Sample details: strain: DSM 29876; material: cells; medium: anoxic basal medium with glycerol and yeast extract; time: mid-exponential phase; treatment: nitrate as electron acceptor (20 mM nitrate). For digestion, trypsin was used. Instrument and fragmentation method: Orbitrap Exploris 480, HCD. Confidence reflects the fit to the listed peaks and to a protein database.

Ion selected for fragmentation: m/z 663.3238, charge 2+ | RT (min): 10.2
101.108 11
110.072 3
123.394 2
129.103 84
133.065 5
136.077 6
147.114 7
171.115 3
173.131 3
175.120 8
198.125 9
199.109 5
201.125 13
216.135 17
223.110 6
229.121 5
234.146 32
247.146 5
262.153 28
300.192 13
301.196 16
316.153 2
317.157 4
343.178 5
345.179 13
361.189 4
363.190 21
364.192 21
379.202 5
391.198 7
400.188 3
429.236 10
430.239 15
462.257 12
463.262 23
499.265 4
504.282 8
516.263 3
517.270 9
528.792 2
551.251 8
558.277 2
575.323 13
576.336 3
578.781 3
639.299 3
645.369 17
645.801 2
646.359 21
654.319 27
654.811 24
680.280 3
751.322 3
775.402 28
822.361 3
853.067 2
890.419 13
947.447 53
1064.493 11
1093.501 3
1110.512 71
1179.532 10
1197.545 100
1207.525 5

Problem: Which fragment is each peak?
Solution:
mz,ion
175.120,y1 +R
262.153,y2 +S
391.198,y3 +E
504.282,y4 +L
575.323,y5 +A
646.359,y6 +A
775.402,y7 +E
890.419,y8 +D
947.447,y9 +G
1110.512,y10 +Y
1197.545,y11 +S
216.135,b2 +KS
379.202,b3 +Y
551.251,b5 +GD
680.280,b6 +E
751.322,b7 +A
822.361,b8 +A
1064.493,b10 +LE
1093.501,y10-NH3
1179.532,y11-H2O
198.125,b2-H2O
199.109,b2-NH3
361.189,b3-H2O
101.108,a1
654.319,prec-H2O^2+
654.811,prec-NH3^2+
136.077,Y immonium

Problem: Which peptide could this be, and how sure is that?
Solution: KSYGDEAALESR, confident

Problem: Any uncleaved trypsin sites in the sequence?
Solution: Cleavage did not occur after K1; the total is 1.

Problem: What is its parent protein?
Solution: Histidinol dehydrogenase (hisD, A0A8S0X6C4), residues 17 to 28.

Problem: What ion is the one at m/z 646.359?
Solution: Peak m/z 646.359 -> y6: the last 6 residues (AALESR), charge 1+.